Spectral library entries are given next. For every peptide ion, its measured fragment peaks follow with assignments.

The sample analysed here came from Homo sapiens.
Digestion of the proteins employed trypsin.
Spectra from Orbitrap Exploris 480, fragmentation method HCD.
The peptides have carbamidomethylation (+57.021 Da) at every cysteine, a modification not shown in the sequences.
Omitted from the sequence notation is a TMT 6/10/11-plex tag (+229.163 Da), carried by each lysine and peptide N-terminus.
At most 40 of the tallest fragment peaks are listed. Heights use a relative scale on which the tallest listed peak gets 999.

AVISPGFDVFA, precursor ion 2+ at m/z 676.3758
110.071 78
120.081 999 imm(F)
136.076 123
156.078 60
183.111 57
183.149 53
215.983 51
219.150 84
230.171 217 whole tag
237.124 175 y2
242.824 54
257.365 54
284.125 114
301.208 152 b1
372.282 55 a2
376.277 127
400.277 200 b2
417.178 183 internal PGFD
513.359 314 b3
582.384 130 b4-18
600.391 402 b4
602.391 75
633.838 65
754.471 93 b6
755.470 179
863.439 91
1016.569 152 b8
1017.567 323
1018.552 70
ID confidence: secure

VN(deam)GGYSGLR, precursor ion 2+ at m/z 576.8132
110.071 184
112.087 106 imm(R-17)
120.080 105
136.076 236 imm(Y)
158.093 114 y1-17
175.119 506 y1
193.097 175
227.839 103
230.170 999 whole tag
248.179 315
273.212 128
301.206 171
301.245 239 a1
306.182 114
329.239 236 b1
347.249 147
372.241 324
376.274 289
444.265 740 b2
491.315 119
514.318 112
519.315 315
550.346 123
558.307 102 b4
559.319 87
568.290 86
692.345 127
693.364 116
709.361 988 y7
721.381 104
807.377 126
808.396 88 b6
824.385 528 y8
825.405 180
865.423 299 b7
924.461 92
977.468 96
994.506 109
995.503 248
998.505 267
ID confidence: secure

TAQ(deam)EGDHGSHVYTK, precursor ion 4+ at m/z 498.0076
110.071 999 imm(H)
136.076 363 imm(Y)
175.119 92
230.170 289 whole tag
248.181 169
282.120 71 internal HGS
331.219 48 b1
337.208 65
376.275 334 y1
402.190 66
402.256 119 b2
408.192 193
447.311 118
471.231 60
472.270 53
477.323 631 y2
485.225 87 b7^2
503.302 46 a3
513.737 150 b8^2
531.297 213 b3
543.257 70
548.249 142 b9-18^2
553.288 52
557.255 240 b9^2
576.362 95
577.353 50
579.307 44
602.781 131
611.788 281
616.782 76 b10-18^2
622.376 51 y3-18
625.781 140 b10^2
640.386 525 y3
660.342 79 b4
661.327 53
673.410 110
739.455 87 y4
832.387 245 b6
1095.486 44 b9-18
1113.505 65 b9
ID confidence: secure

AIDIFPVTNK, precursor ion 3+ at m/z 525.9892
110.071 60
120.081 999 imm(F)
139.493 54
169.134 172
184.961 47
230.170 397 whole tag
279.931 52
301.206 88 b1
329.239 164
350.832 56
376.277 200 y1
392.153 58
414.290 101 b2
490.316 165 y2
529.318 969 b3
529.410 84
551.251 52
591.368 481 y3
614.407 80 a4
621.304 75
642.404 404 b4
690.433 82 y4
761.484 74
787.492 181 y5
789.473 233 b5
875.379 275
971.453 251
1031.478 137
ID confidence: secure

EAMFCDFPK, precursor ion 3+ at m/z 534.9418
110.072 40
120.081 999 imm(F)
133.043 137 imm(C(cam))
136.076 54
185.056 29
217.099 25
230.058 22
230.170 195 whole tag
235.107 38
237.168 137 y2^2
248.181 43
276.065 80 internal CD
281.486 21
313.239 21
331.217 29 a1
359.213 83 b1
376.275 322 y1
402.259 25 a2
430.249 257 b2
458.284 54
472.329 23
473.328 878 y2
489.355 21
529.339 28
533.296 73 a3
557.349 33
560.292 26
561.289 569 b3
561.393 35
620.397 65 y3
680.365 56 a4
708.360 190 b4
735.421 33 y4
777.377 41
798.463 26
840.379 23
868.396 37 b5
911.432 31
983.413 265 b6
985.436 23
ID confidence: secure